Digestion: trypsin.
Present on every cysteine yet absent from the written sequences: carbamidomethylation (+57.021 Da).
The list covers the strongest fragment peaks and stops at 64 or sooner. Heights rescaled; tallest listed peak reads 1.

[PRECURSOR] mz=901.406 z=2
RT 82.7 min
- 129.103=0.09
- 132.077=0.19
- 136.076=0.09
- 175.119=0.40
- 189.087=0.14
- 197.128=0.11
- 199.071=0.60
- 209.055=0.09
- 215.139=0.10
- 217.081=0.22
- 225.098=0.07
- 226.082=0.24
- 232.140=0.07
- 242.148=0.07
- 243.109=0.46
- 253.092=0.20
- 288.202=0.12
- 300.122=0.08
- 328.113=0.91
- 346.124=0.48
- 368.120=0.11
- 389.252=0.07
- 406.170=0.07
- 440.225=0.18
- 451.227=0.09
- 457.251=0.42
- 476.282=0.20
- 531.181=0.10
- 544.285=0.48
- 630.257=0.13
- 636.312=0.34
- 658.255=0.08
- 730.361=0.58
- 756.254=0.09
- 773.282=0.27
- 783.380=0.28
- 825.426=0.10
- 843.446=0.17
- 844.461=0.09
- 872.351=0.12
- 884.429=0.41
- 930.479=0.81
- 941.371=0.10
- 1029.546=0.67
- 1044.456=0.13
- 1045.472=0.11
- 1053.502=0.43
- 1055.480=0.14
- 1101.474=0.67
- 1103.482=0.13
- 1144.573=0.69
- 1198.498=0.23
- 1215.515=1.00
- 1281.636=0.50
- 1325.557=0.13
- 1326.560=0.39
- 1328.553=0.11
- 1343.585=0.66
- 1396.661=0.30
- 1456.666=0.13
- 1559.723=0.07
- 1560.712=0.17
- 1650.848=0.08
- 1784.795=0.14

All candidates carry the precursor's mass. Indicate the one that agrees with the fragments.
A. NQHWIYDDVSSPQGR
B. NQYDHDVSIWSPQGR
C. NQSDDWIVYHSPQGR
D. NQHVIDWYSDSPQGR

B

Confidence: 0.90
Peak annotations: y1+ = 175.12, y2+ = 232.14, y4+ = 457.25, y5+ = 544.29, y6+ = 730.36, y7+ = 843.45, y8+ = 930.48, y9+ = 1029.55, y10+ = 1144.57, y11+ = 1281.64, y12+ = 1396.66, y13+ = 1559.72, b2+ = 243.11, b3+ = 406.17, b5+ = 658.26, b6+ = 773.28, b7+ = 872.35, y4-NH3+ = 440.23, b2-H2O+ = 225.10, b2-NH3+ = 226.08, b6-NH3+ = 756.25, b8-H2O+ = 941.37, b11-NH3+ = 1328.55, a5+ = 630.26, int. DH = 253.09, int. DHD = 368.12, int. YDHD = 531.18, Y immonium = 136.08
Probable second peptide in the scan: DTEIQNGCTFCSTIR/2 at m/z 901.40, with b2+ = 217.08, y2+ = 288.20, b3+ = 346.12, y3+ = 389.25, y4+ = 476.28, y5+ = 636.31, y6+ = 783.38, y7+ = 884.43, y8+ = 1044.46, y9+ = 1101.47, y10+ = 1215.52, y11+ = 1343.59, y12+ = 1456.67